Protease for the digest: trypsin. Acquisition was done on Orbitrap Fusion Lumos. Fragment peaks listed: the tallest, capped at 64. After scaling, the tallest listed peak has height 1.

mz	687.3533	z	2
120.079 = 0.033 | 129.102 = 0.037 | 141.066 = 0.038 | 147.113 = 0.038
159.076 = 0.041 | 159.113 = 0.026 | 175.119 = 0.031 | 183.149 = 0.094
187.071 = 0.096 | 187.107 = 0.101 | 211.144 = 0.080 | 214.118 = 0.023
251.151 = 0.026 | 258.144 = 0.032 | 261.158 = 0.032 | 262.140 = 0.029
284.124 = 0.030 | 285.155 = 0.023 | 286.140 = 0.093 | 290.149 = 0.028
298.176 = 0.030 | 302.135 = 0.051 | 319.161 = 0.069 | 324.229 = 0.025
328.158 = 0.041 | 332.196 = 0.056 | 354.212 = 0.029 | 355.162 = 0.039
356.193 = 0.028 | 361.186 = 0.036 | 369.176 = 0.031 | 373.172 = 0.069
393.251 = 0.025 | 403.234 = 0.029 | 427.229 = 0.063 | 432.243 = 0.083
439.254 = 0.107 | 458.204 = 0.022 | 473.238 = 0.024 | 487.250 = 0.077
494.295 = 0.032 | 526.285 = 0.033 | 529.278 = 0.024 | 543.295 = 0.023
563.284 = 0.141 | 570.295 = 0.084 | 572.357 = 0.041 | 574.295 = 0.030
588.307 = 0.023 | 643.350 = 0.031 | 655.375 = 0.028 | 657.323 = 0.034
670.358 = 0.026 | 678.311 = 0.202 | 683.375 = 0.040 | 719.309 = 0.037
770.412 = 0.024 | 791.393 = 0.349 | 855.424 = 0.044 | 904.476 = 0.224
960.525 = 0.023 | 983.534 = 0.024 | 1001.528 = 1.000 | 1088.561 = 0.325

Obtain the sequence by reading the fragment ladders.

With a charge of 2+, the precursor at m/z 687.3533 amounts to 1372.692 Da as a neutral molecule.

y series, C-terminal end first, starting from the mass of water plus a proton (19.018):
y1 147.113: +128.095 = K
y2 262.140: +115.027 = D
y3 319.161: +57.021 = G
y4 432.243: +113.082 = L/I
y5 563.284: +131.041 = M
y6 678.311: +115.027 = D
y7 791.393: +113.082 = L/I
y8 904.476: +113.083 = L/I
y9 1001.528: +97.052 = P
y10 1088.561: +87.033 = S
From the last y ion to the whole peptide (MH+): 285.14 = a gap (could be E + R, or V + W, in either order)

In the b series, reading runs from the N-terminus and begins at a proton (1.007):
b 187.071: +186.064 = a gap (could be W, or A + D, or E + G, in either order)
b 286.140: +99.069 = V
b 373.172: +87.032 = S

Result: <gap 186.064>VSPLLDMLGDK, incomplete where a mass is shown. Each L may be isoleucine.

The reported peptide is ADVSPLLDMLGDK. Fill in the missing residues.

AD weighs 186.064, for the gap of 186.064.
Calculated mass 1372.691 Da; observed 1372.692 Da.

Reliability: almost certain, 99%
Ion assignments:
y1-H2O 129.102
y1 147.113
a2 159.076
int(VS-CO) 159.113
int(PL-CO) 183.149
b2 187.071
int(VS) 187.107
int(PL) 211.144
a3 258.144
y2 262.140
b3 286.140
int(SPL) 298.176
y3-NH3 302.135
y3 319.161
int(PLL) 324.229
b4-H2O 355.162
b4 373.172
y4 432.243
int(PLLD) 439.254
int(LLDM) 473.238
y5 563.284
int(PLLDM) 570.295
y6 678.311
int(PLLDML) 683.375
y7 791.393
y8 904.476
y9-H2O 983.534
y9 1001.528
y10 1088.561